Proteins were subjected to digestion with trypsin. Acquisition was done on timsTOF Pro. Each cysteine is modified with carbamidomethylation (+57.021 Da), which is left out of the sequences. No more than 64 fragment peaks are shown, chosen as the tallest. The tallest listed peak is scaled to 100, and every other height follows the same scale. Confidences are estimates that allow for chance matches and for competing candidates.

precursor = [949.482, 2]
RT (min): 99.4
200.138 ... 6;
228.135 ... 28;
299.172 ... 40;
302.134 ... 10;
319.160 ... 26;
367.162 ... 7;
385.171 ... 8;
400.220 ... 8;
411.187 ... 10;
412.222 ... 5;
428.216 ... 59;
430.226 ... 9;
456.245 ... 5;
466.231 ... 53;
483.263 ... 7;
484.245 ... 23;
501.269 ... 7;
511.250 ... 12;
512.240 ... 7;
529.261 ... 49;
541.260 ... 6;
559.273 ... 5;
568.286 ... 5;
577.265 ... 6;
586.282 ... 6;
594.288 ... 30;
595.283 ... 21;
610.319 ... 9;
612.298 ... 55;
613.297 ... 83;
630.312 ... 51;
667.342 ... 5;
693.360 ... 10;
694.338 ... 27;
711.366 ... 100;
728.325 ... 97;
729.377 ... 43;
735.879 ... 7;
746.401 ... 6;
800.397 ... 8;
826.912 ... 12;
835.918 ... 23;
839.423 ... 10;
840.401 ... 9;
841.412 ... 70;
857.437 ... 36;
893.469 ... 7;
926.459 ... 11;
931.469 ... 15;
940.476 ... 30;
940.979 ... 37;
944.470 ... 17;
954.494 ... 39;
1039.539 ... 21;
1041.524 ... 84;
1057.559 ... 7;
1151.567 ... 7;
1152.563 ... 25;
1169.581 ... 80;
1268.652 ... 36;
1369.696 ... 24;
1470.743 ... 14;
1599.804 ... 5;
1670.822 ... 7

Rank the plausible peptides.
NIAETTVQSLLDFFDGK 99%

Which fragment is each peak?
b7-H2O (711.366), y6 (728.325), y9 (1041.524), y5 (613.297), y10 (1169.581), y7 (841.412), b4 (428.216), b6-H2O (612.298), y4 (466.231), b6 (630.312), b5 (529.261), b7 (729.377), b3 (299.172), y8 (954.494), precursor-NH3++ (940.979), b8 (857.437), y11 (1268.652), precursor-H2O++ (940.476), b2 (228.135), y3 (319.160), y10-NH3 (1152.563), y12 (1369.696), y15++ (835.918), y5-H2O (595.283), b10-H2O (1039.539), b9 (944.470), y13 (1470.743), b5-H2O (511.250), y15-H2O++ (826.912), b9-H2O (926.459), b4-NH3 (411.187), y3-NH3 (302.134), b8-H2O (839.423), b8-NH3 (840.401), a4 (400.220), y14++ (800.397), b5-NH3 (512.240), y15 (1670.822), y13++ (735.879), y10-H2O (1151.567), a5 (501.269), b10 (1057.559), a2 (200.138), y14 (1599.804)

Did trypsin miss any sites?
No missed sites.